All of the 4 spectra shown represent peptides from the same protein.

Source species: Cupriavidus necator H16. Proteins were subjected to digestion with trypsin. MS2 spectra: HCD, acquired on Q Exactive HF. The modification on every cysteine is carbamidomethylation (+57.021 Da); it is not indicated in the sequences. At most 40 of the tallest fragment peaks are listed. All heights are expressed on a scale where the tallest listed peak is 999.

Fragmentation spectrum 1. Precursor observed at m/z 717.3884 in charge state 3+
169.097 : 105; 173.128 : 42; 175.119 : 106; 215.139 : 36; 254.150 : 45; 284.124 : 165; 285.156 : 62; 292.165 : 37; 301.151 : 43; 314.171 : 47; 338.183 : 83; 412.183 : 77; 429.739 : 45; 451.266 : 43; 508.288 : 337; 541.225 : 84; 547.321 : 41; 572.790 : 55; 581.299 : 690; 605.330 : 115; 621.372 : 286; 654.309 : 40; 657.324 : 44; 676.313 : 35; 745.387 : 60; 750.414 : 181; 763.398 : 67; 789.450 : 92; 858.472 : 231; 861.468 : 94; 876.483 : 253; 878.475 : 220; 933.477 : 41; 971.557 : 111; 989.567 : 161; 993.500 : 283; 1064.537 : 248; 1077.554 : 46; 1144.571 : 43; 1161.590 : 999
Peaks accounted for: 175.119 y1 +R, 338.183 y2 +Y, 451.266 y3 +L, 508.288 y4 +G, 621.372 y5 +I, 750.414 y6 +E, 878.475 y7 +Q, 993.500 y8 +D, 1064.537 y9 +A, 1161.590 y10 +P, 581.299 y10²⁺, 292.165 b2 +YK, 605.330 b5 +AEI, 789.450 b7 +IA, 876.483 b8 +S, 989.567 b9 +I, 1144.571 y10-NH3, 572.790 y10-NH3²⁺, 858.472 b8-H2O, 429.739 b8-H2O²⁺, 971.557 b9-H2O, 169.097 PA internal, 284.124 PAD internal, 314.171 AEI internal, 412.183 PADQ internal, 541.225 PADQE internal, 654.309 PADQEI internal
Peptide matches:
1) YKAEIIASIPADQEIGLYR, probability 0.99

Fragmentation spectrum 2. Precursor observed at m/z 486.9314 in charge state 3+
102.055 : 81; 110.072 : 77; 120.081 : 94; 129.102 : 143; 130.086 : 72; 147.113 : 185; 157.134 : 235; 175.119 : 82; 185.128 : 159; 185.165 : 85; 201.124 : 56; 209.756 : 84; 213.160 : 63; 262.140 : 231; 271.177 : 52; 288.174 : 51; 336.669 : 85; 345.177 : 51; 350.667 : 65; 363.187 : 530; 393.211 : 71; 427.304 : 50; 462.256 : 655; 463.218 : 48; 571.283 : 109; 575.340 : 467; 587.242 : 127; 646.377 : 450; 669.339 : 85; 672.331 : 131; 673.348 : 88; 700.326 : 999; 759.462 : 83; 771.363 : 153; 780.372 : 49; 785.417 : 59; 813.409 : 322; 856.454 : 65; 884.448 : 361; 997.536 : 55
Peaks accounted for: 147.113 y1 +K, 262.140 y2 +D, 363.187 y3 +T, 462.256 y4 +V, 575.340 y5 +I, 288.174 y5²⁺, 646.377 y6 +A, 759.462 y7 +L, 673.348 y12²⁺, 571.283 b5, 700.326 b6 +E, 350.667 b6²⁺, 813.409 b7 +L, 884.448 b8 +A, 997.536 b9 +I, 129.102 y1-H2O, 130.086 y1-NH3, 345.177 y3-H2O, 201.124 a2, 672.331 a6, 785.417 a7, 856.454 a8, 157.134 LA-CO internal, 185.128 LA internal, 185.165 IV-CO internal, 213.160 IV internal, 102.055 Imm-E
Peptide matches:
1) IDRDAELAIVTDK, probability 0.99

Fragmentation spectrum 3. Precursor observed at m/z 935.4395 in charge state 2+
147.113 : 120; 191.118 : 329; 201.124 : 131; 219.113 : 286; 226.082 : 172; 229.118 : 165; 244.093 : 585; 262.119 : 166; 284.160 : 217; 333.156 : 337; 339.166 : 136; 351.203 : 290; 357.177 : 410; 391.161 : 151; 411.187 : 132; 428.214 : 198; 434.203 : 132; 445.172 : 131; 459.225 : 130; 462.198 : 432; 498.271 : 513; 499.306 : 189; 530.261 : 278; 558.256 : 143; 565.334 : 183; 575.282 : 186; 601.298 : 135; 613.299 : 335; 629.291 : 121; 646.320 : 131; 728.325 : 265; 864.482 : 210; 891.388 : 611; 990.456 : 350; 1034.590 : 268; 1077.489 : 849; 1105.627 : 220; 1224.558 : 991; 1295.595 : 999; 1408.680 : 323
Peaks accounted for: 147.113 y1 +K, 351.203 y3 +GF, 498.271 y4 +F, 613.299 y5 +D, 728.325 y6 +D, 891.388 y7 +Y, 990.456 y8 +V, 1077.489 y9 +S, 1224.558 y10 +F, 1295.595 y11 +A, 1408.680 y12 +L, 219.113 b2 +AF, 333.156 b3 +N, 462.198 b4 +E, 575.282 b5 +L, 646.320 b6 +A, 445.172 b4-NH3, 558.256 b5-NH3, 629.291 b6-NH3, 191.118 a2, 434.203 a4, 226.082 NE-H2O internal, 244.093 NE internal, 262.119 FN internal, 339.166 NEL-H2O internal, 357.177 NEL internal, 391.161 FNE internal, 428.214 NELA internal
Peptide matches:
1) AFNELAFSVYDDFGFK, probability 0.99
Likely co-fragmented peptide: TSIFDAEAGIALDGTFIK, 2+, precursor 934.99. Ions: 565.334 y5, 864.482 y8, 1034.590 y10, 1105.627 y11

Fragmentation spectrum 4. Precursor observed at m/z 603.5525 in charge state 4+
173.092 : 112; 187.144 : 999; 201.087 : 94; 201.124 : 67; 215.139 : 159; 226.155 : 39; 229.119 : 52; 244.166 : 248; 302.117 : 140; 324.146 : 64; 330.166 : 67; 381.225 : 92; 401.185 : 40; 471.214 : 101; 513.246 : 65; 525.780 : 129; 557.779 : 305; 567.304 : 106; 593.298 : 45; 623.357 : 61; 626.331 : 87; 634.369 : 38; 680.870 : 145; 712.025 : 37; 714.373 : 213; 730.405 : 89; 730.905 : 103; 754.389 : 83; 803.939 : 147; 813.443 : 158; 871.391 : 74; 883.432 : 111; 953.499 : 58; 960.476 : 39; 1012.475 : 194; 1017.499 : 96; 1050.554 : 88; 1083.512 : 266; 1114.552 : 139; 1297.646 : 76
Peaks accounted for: 244.166 y2 +PK, 381.225 y3 +H, 567.304 y4 +W, 714.373 y5 +F, 813.443 y6 +V, 960.476 y7 +M[Oxidation], 1017.499 y8 +G, 1114.552 y9 +P, 557.779 y9²⁺, 593.298 y10²⁺ +A, 215.139 b2 +TL, 330.166 b3 +D, 1297.646 b11, 226.155 y2-H2O, 953.499 y8-CH4SO, 1050.554 y9-CH4SO, 525.780 y9-CH4SO²⁺, 187.144 a2, 173.092 EA-CO internal, 201.087 EA internal, 201.124 LD-CO internal, 229.119 LD internal, 302.117 PGM[Oxidation] internal, 324.146 WH internal, 401.185 PGM[Oxidation]V internal, 471.214 FWH internal, 513.246 DLFH internal
Peptide matches:
1) TLDLFHLQEEAPGM[Oxidation]VFWHPK, probability 0.99

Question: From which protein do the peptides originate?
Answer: Threonine--tRNA ligase (thrS, Q0KBZ3).

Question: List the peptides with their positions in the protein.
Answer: IDRDAELAIVTDK (51-63), YKAEIIASIPADQEIGLYR (155-173), TLDLFHLQEEAPGMVFWHPK (249-268), AFNELAFSVYDDFGFK (398-413).

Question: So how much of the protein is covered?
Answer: 11% of the sequence (68 out of 635 residues).